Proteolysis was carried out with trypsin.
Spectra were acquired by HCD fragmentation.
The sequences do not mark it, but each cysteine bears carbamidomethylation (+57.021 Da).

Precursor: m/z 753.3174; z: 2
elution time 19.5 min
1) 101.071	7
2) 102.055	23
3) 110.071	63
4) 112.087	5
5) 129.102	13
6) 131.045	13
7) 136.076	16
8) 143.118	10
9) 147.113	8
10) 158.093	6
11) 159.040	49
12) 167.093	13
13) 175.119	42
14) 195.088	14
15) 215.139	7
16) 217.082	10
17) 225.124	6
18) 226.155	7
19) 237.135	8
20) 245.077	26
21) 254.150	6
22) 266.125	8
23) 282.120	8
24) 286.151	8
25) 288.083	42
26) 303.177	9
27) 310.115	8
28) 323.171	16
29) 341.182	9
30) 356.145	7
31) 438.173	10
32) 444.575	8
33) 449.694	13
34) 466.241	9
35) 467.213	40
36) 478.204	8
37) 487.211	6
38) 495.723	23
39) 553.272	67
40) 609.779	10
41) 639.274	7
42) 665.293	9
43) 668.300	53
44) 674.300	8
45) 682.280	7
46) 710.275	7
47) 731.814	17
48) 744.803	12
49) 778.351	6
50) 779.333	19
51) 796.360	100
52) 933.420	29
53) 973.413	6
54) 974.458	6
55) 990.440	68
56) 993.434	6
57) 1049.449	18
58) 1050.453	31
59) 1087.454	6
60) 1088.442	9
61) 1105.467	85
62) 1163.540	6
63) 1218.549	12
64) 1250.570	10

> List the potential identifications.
{"(carb)-DEIDGHQDSYQR": "99%"}

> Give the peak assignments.
101.071: imm(Q), 102.055: imm(E), 110.071: imm(H), 112.087: imm(R-NH3), 131.045: a1, 136.076: imm(Y), 158.093: y1-NH3, 159.040: b1, 167.093: int GH-CO, 175.119: y1, 195.088: int GH, 266.125: int HQ, 286.151: y2-NH3, 288.083: b2, 303.177: y2, 310.115: int DGH, 438.173: int DGHQ, 466.241: y3, 467.213: y7 2+, 487.211: y8-NH3 2+, 495.723: y8 2+, 553.272: y4, 609.779: y10 2+, 665.293: y11-H2O 2+, 668.300: y5, 674.300: y11 2+, 682.280: a6, 710.275: b6, 744.803: p-NH3 2+, 778.351: y6-H2O, 779.333: y6-NH3, 796.360: y6, 933.420: y7, 973.413: y8-NH3, 990.440: y8, 1087.454: y9-H2O, 1088.442: y9-NH3, 1105.467: y9, 1218.549: y10

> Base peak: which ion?
The peak at m/z 796.360 belongs to y6, i.e. the last 6 residues (QDSYQR), charge 1+.

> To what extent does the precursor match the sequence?
Theoretical m/z = 753.3162, thus error = +1.6 ppm.